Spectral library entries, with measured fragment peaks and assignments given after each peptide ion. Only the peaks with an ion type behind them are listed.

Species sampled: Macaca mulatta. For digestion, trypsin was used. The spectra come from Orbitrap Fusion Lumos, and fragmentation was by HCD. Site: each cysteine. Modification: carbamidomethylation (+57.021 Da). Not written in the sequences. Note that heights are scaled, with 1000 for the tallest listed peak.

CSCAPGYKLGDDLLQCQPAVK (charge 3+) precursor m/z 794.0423
```
> 169.10 : 113 [internal AP]
> 220.08 : 419 [a2]
> 226.12 : 90 [internal QP]
> 246.18 : 128 [y2]
> 248.07 : 415 [b2]
> 268.17 : 119 [internal PAV]
> 289.10 : 163 [internal QC]
> 318.15 : 192 [internal PGY]
> 390.09 : 376 [b3-H2O]
> 408.10 : 643 [b3]
> 414.27 : 1000 [y4]
> 446.24 : 312 [internal PGYK]
> 451.14 : 103 [a4]
> 479.14 : 323 [b4]
> 542.33 : 102 [y5]
> 662.77 : 89 [b12++]
> 702.36 : 521 [y6]
> 767.34 : 165 [b14-NH3++]
> 796.27 : 101 [b7]
> 813.40 : 231 [y7-NH3]
> 830.42 : 677 [y7]
> 942.98 : 172 [y17-NH3++]
> 943.50 : 482 [y8]
> 951.49 : 1000 [y17++]
> 987.01 : 196 [y18++]
> 1056.58 : 170 [y9]
> 1067.03 : 178 [y19++]
> 1171.62 : 176 [y10]
> 1286.64 : 97 [y11]
> 1343.67 : 467 [y12]
> 1456.75 : 245 [y13]
```
Chance of being right: 99%

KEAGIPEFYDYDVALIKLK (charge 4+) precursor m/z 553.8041
```
> 199.11 : 74 [internal PE-CO]
> 227.10 : 227 [internal PE]
> 240.14 : 35 [b2-H2O]
> 242.19 : 60 [y2-H2O]
> 251.10 : 115 [internal YD-CO]
> 258.15 : 127 [b2]
> 260.20 : 108 [y2]
> 279.10 : 190 [internal YD]
> 329.18 : 44 [b3]
> 343.25 : 58 [y6++]
> 374.17 : 73 [internal PEF]
> 386.21 : 198 [b4]
> 388.29 : 191 [y3]
> 394.13 : 127 [internal DYD]
> 426.17 : 51 [internal FYD]
> 471.29 : 178 [a5]
> 481.28 : 62 [b5-H2O]
> 499.29 : 1000 [b5]
> 501.38 : 160 [y4]
> 531.83 : 87 [y9++]
> 571.98 : 120 [y14+++]
> 589.35 : 86 [y10++]
> 614.46 : 243 [y5]
> 652.26 : 78 [internal PEFYD]
> 670.88 : 172 [y11++]
> 685.50 : 373 [y6]
> 697.39 : 58 [a7]
> 725.39 : 328 [b7]
> 744.41 : 110 [y12++]
> 784.56 : 112 [y7]
> 808.94 : 64 [y13++]
> 857.46 : 84 [y14++]
> 872.45 : 85 [b8]
> 899.59 : 205 [y8]
> 1062.66 : 173 [y9]
> 1177.68 : 128 [y10]
```
Chance of being right: 99%

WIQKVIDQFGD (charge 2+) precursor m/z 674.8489
```
> 120.08 : 779 [immonium F]
> 134.04 : 114 [y1]
> 159.09 : 317 [immonium W]
> 173.06 : 56 [y2-H2O]
> 191.07 : 290 [y2]
> 205.10 : 193 [internal FG]
> 244.09 : 236 [internal DQ]
> 257.16 : 72 [internal QK]
> 272.18 : 1000 [a2]
> 300.17 : 194 [b2]
> 338.14 : 316 [y3]
> 357.18 : 85 [internal IDQ]
> 391.16 : 69 [internal DQF]
> 428.23 : 136 [b3]
> 448.18 : 63 [y4-H2O]
> 469.31 : 62 [internal IQKV]
> 497.77 : 79 [b8-NH3++]
> 556.33 : 87 [b4]
> 637.38 : 78 [b5-H2O]
> 638.37 : 99 [b5-NH3]
> 655.39 : 213 [b5]
> 768.48 : 168 [b6]
> 883.50 : 156 [b7]
> 921.47 : 125 [y8]
> 993.54 : 56 [b8-H2O]
> 994.54 : 102 [b8-NH3]
> 1011.56 : 320 [b8]
> 1031.53 : 101 [y9-H2O]
> 1032.50 : 261 [y9-NH3]
> 1049.53 : 178 [y9]
> 1162.61 : 82 [y10]
```
Chance of being right: 99%

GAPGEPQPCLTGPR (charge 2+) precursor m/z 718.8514
```
> 155.08 : 92 [internal PG]
> 175.12 : 18 [y1]
> 198.12 : 17 [a3]
> 226.12 : 168 [b3]
> 256.13 : 66 [internal TGP]
> 265.13 : 18 [b4-H2O]
> 283.14 : 20 [b4]
> 284.12 : 424 [internal PGE]
> 329.19 : 39 [y3]
> 381.18 : 17 [internal PGEP]
> 384.19 : 54 [a5]
> 394.17 : 30 [b5-H2O]
> 400.71 : 19 [y7++]
> 412.18 : 77 [b5]
> 430.24 : 29 [y4]
> 455.74 : 19 [y8-H2O++]
> 504.75 : 19 [y9-NH3++]
> 509.24 : 67 [b6]
> 513.26 : 156 [y9++]
> 543.33 : 19 [y5]
> 645.82 : 40 [y12-H2O++]
> 646.31 : 43 [y12-NH3++]
> 654.82 : 386 [y12++]
> 703.36 : 16 [y6]
> 800.41 : 527 [y7]
> 928.47 : 55 [y8]
> 1008.50 : 23 [y9-NH3]
> 1025.52 : 1000 [y9]
> 1154.57 : 45 [y10]
> 1211.59 : 88 [y11]
> 1308.64 : 27 [y12]
```
Chance of being right: 99%

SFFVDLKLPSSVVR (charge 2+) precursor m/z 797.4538
```
> 175.12 : 98 [y1]
> 207.11 : 287 [a2]
> 235.11 : 345 [b2]
> 362.17 : 246 [internal FVD]
> 382.18 : 479 [b3]
> 481.25 : 108 [b4]
> 596.27 : 153 [b5]
> 644.37 : 1000 [y6]
> 680.40 : 181 [y12++]
> 757.46 : 731 [y7]
> 885.55 : 644 [y8]
> 950.53 : 205 [b8]
> 998.63 : 346 [y9]
> 1113.66 : 663 [y10]
> 1212.73 : 257 [y11]
```
Chance of being right: 99%